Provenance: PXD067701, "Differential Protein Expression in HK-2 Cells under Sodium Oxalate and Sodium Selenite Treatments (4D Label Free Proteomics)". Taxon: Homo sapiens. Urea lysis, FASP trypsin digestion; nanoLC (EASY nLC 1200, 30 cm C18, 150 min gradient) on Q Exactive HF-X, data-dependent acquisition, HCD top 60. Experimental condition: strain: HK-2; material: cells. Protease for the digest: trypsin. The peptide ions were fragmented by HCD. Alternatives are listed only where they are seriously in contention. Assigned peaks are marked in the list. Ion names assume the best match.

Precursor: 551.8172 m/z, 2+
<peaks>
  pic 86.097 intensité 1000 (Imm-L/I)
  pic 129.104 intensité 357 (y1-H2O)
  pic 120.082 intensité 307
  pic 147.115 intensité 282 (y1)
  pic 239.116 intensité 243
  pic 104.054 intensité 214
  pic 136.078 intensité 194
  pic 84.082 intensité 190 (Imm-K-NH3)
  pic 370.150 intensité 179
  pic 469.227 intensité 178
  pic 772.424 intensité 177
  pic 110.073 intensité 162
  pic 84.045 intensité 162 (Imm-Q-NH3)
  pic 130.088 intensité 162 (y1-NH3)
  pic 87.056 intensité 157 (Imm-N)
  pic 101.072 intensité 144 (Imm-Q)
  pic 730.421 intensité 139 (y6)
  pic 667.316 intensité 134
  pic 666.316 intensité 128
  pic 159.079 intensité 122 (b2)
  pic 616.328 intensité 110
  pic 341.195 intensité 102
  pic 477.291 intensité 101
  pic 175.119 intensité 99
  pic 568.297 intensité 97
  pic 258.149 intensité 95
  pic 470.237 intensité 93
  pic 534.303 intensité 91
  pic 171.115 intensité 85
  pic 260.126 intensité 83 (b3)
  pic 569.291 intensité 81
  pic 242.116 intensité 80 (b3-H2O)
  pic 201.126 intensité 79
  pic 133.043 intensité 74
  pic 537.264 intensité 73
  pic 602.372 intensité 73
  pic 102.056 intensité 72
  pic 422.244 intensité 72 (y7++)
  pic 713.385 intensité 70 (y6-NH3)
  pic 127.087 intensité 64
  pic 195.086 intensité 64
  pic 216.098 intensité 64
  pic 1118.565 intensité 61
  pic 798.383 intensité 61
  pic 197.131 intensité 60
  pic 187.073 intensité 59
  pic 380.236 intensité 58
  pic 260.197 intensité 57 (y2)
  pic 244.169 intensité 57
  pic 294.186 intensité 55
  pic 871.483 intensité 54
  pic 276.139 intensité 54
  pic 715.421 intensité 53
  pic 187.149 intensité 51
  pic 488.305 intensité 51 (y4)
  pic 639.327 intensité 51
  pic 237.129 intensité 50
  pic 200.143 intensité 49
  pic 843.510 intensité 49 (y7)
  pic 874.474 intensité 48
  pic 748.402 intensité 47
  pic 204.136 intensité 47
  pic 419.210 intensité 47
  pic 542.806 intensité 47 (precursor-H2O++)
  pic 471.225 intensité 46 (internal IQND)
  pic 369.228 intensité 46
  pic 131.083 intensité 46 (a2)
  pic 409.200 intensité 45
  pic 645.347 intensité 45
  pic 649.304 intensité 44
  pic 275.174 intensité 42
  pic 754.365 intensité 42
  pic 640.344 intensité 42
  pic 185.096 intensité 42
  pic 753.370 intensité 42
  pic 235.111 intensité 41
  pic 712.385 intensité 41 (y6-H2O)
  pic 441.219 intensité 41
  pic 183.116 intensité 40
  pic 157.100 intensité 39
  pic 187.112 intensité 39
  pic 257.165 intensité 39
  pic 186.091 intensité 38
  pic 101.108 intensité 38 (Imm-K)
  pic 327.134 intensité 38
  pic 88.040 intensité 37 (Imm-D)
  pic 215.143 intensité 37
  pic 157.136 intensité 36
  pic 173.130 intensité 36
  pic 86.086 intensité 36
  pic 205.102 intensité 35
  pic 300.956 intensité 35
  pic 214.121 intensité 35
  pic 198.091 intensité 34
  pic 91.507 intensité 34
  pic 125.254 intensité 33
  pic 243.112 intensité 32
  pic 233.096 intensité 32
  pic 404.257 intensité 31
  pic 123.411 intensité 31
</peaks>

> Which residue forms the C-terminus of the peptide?
Lysine, symbol K.

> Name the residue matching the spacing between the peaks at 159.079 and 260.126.
Gap 101.047: threonine (T), residue mass 101.048.

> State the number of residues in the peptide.
10 residues in total.

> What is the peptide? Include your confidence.
TGTIQNDILK
Confidence: 99%

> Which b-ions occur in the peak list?
b2 and b3.